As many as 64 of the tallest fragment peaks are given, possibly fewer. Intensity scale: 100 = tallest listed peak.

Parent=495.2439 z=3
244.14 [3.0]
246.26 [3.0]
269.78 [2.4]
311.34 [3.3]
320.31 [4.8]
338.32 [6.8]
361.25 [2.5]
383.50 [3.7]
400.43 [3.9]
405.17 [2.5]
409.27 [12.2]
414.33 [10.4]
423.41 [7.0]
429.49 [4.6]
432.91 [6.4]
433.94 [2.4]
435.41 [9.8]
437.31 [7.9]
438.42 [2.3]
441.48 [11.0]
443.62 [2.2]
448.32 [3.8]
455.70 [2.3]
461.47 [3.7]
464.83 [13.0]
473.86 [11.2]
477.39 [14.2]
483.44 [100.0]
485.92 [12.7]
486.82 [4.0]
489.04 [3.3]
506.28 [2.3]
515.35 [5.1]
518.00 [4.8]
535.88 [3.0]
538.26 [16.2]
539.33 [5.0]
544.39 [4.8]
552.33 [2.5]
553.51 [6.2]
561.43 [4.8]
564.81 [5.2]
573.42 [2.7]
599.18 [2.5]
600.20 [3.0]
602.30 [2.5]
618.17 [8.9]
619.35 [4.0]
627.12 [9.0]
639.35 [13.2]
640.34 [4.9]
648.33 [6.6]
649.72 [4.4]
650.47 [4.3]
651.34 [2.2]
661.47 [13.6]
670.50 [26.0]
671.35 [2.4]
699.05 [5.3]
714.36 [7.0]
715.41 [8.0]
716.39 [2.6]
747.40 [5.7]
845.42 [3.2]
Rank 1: SGSFEHSLTTVYR
Confidence in the match: confident, 99%
Mods: none
Elemental formula: C65H98N18O22
Precursor error: -0.3 ppm
Share of listed intensity explained: 30%
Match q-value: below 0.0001
Neutral mass: 1482.710 Da
Assignments: 338.32 [y2]; 437.31 [y3]; 538.26 [y4]; 639.35 [y5]; 627.12 [y10^2]; 670.50 [y11^2]; 845.42 [b8]; 473.86 [b9^2]; 661.47 [y11-H2O^2]; 414.33 [b8-H2O^2]; 464.83 [b9-H2O^2]; 438.42 [y3 13C]; 539.33 [y4 13C]; 640.34 [y5 13C]

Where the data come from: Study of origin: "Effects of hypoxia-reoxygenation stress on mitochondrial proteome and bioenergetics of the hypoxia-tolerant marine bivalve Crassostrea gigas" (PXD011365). Organism(s): Magallana gigas. Sample conditions: material: gill mitochondria; extract: phosphoprotein-enriched mitochondrial proteins. The digestion used trypsin. Fragments were measured at unit resolution, so match them within 0.5 m/z.